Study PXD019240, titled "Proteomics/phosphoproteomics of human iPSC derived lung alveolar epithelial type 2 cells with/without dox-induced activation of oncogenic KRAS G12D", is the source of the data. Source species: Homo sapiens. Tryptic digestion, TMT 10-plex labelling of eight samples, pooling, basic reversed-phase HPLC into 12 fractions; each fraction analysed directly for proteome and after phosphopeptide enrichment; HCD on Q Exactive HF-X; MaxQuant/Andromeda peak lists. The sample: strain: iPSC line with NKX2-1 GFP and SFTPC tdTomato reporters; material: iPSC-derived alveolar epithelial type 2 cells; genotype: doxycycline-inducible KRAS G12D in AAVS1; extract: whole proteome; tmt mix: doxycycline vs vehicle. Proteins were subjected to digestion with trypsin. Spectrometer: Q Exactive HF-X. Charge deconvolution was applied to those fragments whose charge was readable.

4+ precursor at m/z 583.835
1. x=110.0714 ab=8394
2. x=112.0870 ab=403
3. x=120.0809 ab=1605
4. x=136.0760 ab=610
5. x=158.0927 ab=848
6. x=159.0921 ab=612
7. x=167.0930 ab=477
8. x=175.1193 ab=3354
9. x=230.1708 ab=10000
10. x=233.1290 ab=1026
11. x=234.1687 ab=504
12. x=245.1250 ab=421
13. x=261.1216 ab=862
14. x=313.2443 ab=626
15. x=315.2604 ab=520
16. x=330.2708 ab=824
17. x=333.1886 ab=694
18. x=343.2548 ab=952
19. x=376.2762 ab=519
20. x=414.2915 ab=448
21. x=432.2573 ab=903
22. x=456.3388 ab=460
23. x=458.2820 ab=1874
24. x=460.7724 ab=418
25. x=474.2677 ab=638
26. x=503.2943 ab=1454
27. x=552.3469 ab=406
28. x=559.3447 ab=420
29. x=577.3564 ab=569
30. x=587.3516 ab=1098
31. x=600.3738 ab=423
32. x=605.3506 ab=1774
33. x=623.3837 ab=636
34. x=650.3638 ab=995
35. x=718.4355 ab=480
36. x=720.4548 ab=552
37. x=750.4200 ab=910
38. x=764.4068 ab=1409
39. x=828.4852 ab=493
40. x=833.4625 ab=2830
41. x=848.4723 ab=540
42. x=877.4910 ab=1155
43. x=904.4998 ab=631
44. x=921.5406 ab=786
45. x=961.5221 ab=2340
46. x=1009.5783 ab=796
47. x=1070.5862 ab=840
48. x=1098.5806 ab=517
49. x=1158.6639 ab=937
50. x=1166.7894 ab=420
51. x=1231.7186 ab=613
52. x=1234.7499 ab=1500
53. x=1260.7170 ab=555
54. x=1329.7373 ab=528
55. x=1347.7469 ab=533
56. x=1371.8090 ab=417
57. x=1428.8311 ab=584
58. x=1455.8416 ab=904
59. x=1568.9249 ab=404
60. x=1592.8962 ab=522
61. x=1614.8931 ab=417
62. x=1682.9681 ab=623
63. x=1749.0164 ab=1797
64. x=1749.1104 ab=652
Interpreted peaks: y1 +R 175.12 | y3 +AS 333.19 | y4 +V 432.26 | y5 +A 503.29 | y6 +F 650.36 | y7 +N 764.41 | y8 +L 877.49 | y9 +K[TMT6plex] 1234.75 | y10 +H 1371.81 | y11 +G 1428.83 | y13 +DA 1614.89 | b1 +[TMT6plex]-K[Succinyl] 458.28 | b2 +F 605.35 | b3 +L 718.44 | b4 +D 833.46 | b5 +A 904.50 | b6 +G 961.52 | b7 +H 1098.58 | b8 +K[TMT6plex] 1455.84 | b9 +L 1568.92 | b10 +N 1682.97 | y1-NH3 158.09 | y2-NH3 245.13 | a2 577.36 | a7 1070.59 | internal GHK[TMT6plex] 552.35 | internal AGHK[TMT6plex] 623.38 | Imm-H 110.07 | Imm-R-NH3 112.09 | Imm-F 120.08 | cleaved tag 230.17
Top candidate: [TMT6plex]-K[Succinyl]FLDAGHK[TMT6plex]LNFAVASR [90%]
Modifications: a TMT 6/10/11-plex tag on the N-terminus, succinylation on K1 and a TMT 6/10/11-plex tag on K8
Monoisotopic mass: 2331.3105 Da
Cleavages seen: 14 of 15
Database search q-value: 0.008
Protein match: Protein disulfide-isomerase A3 (PDIA3, P30101)
Species: Homo sapiens
Stretches of unproven order: A14-S15